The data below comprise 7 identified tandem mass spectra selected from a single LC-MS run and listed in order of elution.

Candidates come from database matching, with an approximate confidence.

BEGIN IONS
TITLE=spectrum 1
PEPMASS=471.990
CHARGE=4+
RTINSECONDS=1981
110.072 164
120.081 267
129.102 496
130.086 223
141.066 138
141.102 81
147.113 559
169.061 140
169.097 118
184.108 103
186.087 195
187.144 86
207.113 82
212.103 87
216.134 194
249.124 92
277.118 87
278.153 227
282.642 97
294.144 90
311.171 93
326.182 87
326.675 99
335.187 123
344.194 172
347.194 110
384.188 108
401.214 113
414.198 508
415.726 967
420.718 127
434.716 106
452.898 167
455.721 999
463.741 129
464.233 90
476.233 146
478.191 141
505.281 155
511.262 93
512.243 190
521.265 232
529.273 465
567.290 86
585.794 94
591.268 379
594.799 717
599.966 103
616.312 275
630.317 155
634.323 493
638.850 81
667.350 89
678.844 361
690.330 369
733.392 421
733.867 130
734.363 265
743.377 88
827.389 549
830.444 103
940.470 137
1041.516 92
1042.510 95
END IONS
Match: ANSKQPAFTIHVDEAEK, 0.99
Peak annotations: 594.799 y10++, 147.113 y1, 827.389 y7, 414.198 y7++, 129.102 y1-H2O, 529.273 b5, 591.268 y5, 690.330 y6, 678.844 y12++, 120.081 immonium F, 734.363 y13-NH3++, 521.265 y9++, 130.086 y1-NH3, 186.087 b2, 216.134 SK internal, 512.243 b5-NH3, 344.194 SKQ internal, 452.898 y12+++, 110.072 immonium H, 630.317 y11++, 476.233 y4, 169.061 b2-NH3, 940.470 y8, 733.867 y13-H2O++, 169.097 PA internal, 401.214 b4, 347.194 y3, 384.188 b4-NH3, 585.794 y10-H2O++, 511.262 b5-H2O, 249.124 FT internal, 1041.516 y9, 464.233 b9-H2O++, 326.182 SKQ-H2O internal, 567.290 y15+++, 638.850 b12-H2O++, 141.102 PA-CO internal
Probably co-isolated: NPVENIMK, 2+, precursor 472.75. Ions: 212.103 b2, 278.153 y2, 311.171 b3, 505.281 y4, 634.323 y5, 733.392 y6, 830.444 y7

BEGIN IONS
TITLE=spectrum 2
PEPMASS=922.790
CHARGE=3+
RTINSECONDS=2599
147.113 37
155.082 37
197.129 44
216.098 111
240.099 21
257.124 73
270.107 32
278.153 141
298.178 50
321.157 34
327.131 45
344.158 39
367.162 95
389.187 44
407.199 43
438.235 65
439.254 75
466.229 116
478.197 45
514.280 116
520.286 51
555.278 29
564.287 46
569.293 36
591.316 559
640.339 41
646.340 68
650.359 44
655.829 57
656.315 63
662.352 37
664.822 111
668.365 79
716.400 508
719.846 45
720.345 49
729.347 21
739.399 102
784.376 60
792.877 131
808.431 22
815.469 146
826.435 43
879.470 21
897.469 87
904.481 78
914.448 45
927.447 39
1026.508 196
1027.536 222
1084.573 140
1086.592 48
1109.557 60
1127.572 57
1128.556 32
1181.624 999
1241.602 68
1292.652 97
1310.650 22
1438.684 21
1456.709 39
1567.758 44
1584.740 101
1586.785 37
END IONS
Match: VPTPSSVASAETNSQQPGPDVPVLEMK via the M+1 peak, 0.90
Peak annotations: 1181.624 y11, 591.316 y11++, 716.400 y6, 1027.536 y9, 1026.508 b11, 815.469 y7, 278.153 y2, 1084.573 y10, 514.280 y9++, 466.229 PGPDV internal, 216.098 TN internal, 739.399 b8, 1584.740 b16, 1292.652 y12-NH3, 367.162 PGPD internal, 897.469 b10, 668.365 b7, 439.254 PVLE internal, 257.124 QQ internal, 646.340 y12-H2O++, 1241.602 b13, 1109.557 b12-H2O, 1127.572 b12, 520.286 y4, 298.178 b3, 389.187 y3-H2O, 197.129 b2, 650.359 b7-H2O, 826.435 b9, 407.199 y3, 344.158 SQQ internal, 1456.709 b15, 155.082 PG internal, 147.113 y1, 569.293 b6, 270.107 GPD internal, 808.431 b9-H2O, 879.470 b10-H2O, 1438.684 b15-H2O

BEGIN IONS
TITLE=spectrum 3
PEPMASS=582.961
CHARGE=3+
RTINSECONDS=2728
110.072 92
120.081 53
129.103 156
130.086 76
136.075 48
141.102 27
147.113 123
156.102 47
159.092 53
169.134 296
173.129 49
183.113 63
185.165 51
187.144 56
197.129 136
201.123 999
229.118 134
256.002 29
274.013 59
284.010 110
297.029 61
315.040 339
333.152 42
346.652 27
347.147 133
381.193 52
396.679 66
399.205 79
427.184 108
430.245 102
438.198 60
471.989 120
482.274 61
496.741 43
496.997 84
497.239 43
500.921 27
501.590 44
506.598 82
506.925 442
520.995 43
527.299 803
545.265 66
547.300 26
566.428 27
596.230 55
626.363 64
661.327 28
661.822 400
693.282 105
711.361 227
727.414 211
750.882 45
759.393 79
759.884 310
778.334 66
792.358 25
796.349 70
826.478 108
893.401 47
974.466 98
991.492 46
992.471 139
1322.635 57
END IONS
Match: DLPVN[Deamidated]DEHVTVPPWK, 0.99
Peak annotations: 201.123 a2, 527.299 y4, 506.925 y13+++, 661.822 y11++, 759.884 y13++, 169.134 PV-CO internal, 711.361 y12++, 727.414 y6, 129.103 y1-H2O, 197.129 PV internal, 229.118 b2, 147.113 y1, 427.184 PVN[Deamidated]D internal, 826.478 y7, 693.282 PVN[Deamidated]DEH internal, 430.245 y3, 110.072 immonium H, 130.086 y1-NH3, 626.363 y5, 482.274 y8++, 1322.635 y11, 159.092 immonium W, 381.193 PPW internal, 750.882 y13-H2O++

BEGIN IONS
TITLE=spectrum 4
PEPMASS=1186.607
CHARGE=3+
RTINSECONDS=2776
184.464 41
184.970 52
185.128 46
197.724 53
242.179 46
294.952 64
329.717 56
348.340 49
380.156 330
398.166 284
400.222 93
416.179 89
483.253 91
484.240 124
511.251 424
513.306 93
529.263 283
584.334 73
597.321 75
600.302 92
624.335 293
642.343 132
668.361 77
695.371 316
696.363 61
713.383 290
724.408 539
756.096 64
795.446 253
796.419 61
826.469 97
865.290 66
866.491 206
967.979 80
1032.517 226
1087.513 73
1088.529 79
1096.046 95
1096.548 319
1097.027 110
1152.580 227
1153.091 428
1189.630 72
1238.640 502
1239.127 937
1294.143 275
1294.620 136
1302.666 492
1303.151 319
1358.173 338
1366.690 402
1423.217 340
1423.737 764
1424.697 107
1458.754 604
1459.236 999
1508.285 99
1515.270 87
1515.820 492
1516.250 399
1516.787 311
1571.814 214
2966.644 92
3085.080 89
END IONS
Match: EAGSALLALQQTALQEDQENINPEKAAPVQQPR, 0.90
Peak annotations: 1458.754 y26++, 724.408 y6, 1238.640 y22++, 1302.666 y23++, 1153.091 y20++ M+1, 511.251 b6-H2O, 1366.690 y24++, 1423.217 y25++, 1358.173 y24-NH3++, 695.371 b8-H2O, 624.335 b7-H2O, 713.383 b8, 398.166 b5-H2O, 529.263 b6, 1294.143 y23-NH3++, 795.446 y7, 1152.580 y20++, 1571.814 y28++, 866.491 y8, 642.343 b7, 826.469 b9, 1096.046 y19++, 400.222 EKAA internal, 416.179 b5, 1515.270 y27++, 1087.513 y19-NH3++, 185.128 AL internal

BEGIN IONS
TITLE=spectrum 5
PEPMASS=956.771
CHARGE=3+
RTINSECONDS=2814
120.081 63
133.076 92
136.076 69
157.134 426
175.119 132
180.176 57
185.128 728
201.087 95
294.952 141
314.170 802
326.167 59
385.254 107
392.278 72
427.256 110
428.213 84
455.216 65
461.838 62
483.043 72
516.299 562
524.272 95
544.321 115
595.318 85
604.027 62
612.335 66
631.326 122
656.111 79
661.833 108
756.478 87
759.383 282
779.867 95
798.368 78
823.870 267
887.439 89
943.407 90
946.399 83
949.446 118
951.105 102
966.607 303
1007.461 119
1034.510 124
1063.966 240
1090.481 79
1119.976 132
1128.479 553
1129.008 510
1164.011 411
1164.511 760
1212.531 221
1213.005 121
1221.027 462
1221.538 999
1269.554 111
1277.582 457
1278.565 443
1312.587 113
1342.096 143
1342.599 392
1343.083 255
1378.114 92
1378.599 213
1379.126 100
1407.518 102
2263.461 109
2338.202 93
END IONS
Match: LAELNAEDQNRWDYDFQQDMPLR via the M+1 peak, 0.90
Peak annotations: 1221.538 y19++ M+1, 314.170 b3, 1164.511 y18++ M+1, 185.128 b2, 516.299 y4, 1128.479 y17++, 1221.027 y19++, 1277.582 y20++, 157.134 a2, 1164.011 y18++, 1342.599 y21++ M+1, 759.383 y6, 1063.966 y16++, 1212.531 y19-NH3++, 1342.096 y21++, 1119.976 y17-NH3++, 175.119 y1, 1034.510 y8, 631.326 y5, 1312.587 y10, 427.256 b4, 385.254 y3, 201.087 AE internal, 524.272 b5-NH3, 887.439 y7, 428.213 AELN internal, 136.076 immonium Y, 612.335 b6, 120.081 immonium F

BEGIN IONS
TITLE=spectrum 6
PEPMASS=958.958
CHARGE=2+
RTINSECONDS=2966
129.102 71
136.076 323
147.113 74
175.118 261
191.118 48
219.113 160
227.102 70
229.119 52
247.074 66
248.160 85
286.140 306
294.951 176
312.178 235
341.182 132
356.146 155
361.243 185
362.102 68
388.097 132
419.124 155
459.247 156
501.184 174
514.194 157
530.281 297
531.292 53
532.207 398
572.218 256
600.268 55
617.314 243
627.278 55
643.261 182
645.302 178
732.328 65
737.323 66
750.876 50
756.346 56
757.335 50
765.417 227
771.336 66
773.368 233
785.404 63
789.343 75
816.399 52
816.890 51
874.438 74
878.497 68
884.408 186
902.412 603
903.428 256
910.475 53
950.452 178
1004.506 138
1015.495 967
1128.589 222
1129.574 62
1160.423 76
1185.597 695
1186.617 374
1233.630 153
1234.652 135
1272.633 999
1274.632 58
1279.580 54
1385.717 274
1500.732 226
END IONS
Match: LGDMDLSGILEQDAFHR, 0.99
Peak annotations: 1272.633 b12, 1015.495 b10, 1185.597 y10, 902.412 b9, 532.207 b5, 286.140 b3, 530.281 y4, 1385.717 y12, 175.118 y1, 312.178 y2, 773.368 y6, 1500.732 y13, 1128.589 y9, 884.408 b9-H2O, 645.302 b6, 950.452 prec-NH3++, 219.113 AF internal, 514.194 b5-H2O, 459.247 y3, 419.124 GDMD internal, 789.343 b8, 874.438 a9, 362.102 DMD internal, 247.074 DM internal, 771.336 b8-H2O, 732.328 b7, 756.346 y6-NH3, 627.278 b6-H2O, 816.399 y14++, 229.119 DL internal, 750.876 y13++, 191.118 AF-CO internal

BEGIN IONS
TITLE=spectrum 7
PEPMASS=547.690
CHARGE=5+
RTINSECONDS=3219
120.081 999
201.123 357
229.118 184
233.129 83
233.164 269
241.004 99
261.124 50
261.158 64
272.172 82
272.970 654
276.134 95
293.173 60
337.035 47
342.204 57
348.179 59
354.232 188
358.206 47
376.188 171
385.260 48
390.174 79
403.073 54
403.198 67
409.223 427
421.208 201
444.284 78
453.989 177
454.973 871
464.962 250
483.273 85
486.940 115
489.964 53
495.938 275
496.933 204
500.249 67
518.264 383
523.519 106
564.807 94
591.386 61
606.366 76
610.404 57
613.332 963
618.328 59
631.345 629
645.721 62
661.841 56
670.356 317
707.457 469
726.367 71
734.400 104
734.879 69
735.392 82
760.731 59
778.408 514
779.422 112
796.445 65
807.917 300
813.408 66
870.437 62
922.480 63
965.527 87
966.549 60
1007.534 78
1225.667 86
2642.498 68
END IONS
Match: KYEPIFLDIFQNPYEEPPKLPR via the M+1 peak, 0.90
Peak annotations: 120.081 immonium F, 613.332 y10++, 631.345 b5, 778.408 b6, 707.457 y6, 409.223 y10+++, 518.264 b4, 201.123 LD-CO internal, 670.356 y11++, 807.917 y13++, 233.164 IF-CO internal, 421.208 b3, 354.232 y6++, 229.118 LD internal, 376.188 FLD internal, 276.134 FQ internal, 564.807 y9++, 1225.667 y10, 483.273 y8++, 233.129 PY-CO internal, 272.172 y2, 403.198 b3-H2O, 500.249 b4-H2O, 261.158 IF internal, 342.204 LDI internal, 610.404 y5, 661.841 y11-NH3++, 261.124 PY internal, 385.260 y3

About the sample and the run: The sample was taken from Homo sapiens. Peptides were produced with trypsin as the protease. Fragmentation technique: HCD.